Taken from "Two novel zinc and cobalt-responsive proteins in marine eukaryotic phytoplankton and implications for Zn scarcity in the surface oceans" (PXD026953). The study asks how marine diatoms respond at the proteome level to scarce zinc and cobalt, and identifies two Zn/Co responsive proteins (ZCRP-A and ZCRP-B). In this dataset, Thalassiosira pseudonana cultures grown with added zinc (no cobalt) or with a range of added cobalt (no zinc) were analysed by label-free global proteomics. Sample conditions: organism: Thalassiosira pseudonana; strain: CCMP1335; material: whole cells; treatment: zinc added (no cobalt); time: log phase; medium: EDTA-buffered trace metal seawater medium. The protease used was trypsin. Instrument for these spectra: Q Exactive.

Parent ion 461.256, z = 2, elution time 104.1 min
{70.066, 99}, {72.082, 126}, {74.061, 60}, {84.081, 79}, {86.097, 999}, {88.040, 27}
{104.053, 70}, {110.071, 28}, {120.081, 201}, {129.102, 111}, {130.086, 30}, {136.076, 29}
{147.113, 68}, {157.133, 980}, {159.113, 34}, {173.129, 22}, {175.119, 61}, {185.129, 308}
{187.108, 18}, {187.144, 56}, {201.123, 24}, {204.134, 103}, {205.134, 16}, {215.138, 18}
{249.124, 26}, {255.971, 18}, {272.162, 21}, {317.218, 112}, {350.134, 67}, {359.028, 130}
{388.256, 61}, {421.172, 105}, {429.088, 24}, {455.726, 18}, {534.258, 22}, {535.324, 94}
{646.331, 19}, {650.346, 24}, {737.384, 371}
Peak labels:
| m/z | ion |
|---|---|
| 147.113 | y1 +K |
| 204.134 | y2 +G |
| 317.218 | y3 +L |
| 388.256 | y4 +A |
| 535.324 | y5 +F |
| 650.346 | y6 +D |
| 737.384 | y7 +S |
| 185.129 | b2 +AL |
| 272.162 | b3 +S |
| 534.258 | b5 +DF |
| 129.102 | y1-H2O |
| 130.086 | y1-NH3 |
| 187.108 | y2-NH3 |
| 157.133 | a2 |
| 173.129 | int. LS-CO |
| 201.123 | int. LS |
| 350.134 | int. SDF |
| 421.172 | int. SDFA |
| 84.081 | imm. K-NH3 |
| 86.097 | imm. L/I |
| 88.040 | imm. D |
| 120.081 | imm. F |
Sequence: ALSDFALGK [0.99]
Modifications: none
Formula: C42H68N10O13
Explained intensity: 82%
Cleavages seen: 7 of 8
Protein: CBS domain-containing protein (THAPSDRAFT_268840, B8C203)
Position in protein: 177-185
Observed mass: 920.497 Da
Residues the ladder does not order: A1-L2